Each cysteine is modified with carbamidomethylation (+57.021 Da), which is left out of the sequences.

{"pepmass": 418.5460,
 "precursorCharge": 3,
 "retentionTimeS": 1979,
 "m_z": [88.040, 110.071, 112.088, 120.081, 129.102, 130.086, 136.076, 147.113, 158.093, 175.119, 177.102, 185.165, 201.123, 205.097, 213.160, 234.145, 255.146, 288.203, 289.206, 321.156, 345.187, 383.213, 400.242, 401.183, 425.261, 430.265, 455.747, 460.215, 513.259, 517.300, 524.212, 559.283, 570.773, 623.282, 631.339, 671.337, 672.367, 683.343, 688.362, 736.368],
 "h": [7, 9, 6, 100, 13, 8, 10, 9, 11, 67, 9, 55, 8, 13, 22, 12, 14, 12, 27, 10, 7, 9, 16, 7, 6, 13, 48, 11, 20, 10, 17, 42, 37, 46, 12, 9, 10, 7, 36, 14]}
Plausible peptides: {"IDDAREELHR": 0.99}
Matched intensity: 28% | Cleavages seen: 6 of 9 | Protein match: ADP-ribosylation factor (PBANKA_0505100, A0A509AG23) | Protein positions: 100-109 | Taxon: Plasmodium berghei | Order taken from the database: A4-R5, L8-H9
Fragment annotation: 175.119 is y1, 425.261 is y3, 683.343 is y5, 455.747 is y7(2+), 513.259 is y8(2+), 570.773 is y9(2+), 158.093 is y1-NH3, 201.123 is a2, 88.040 is imm. D, 110.071 is imm. H, 112.088 is imm. R-NH3

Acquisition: Proteins were digested with trypsin. Acquisition was done on Q Exactive Plus.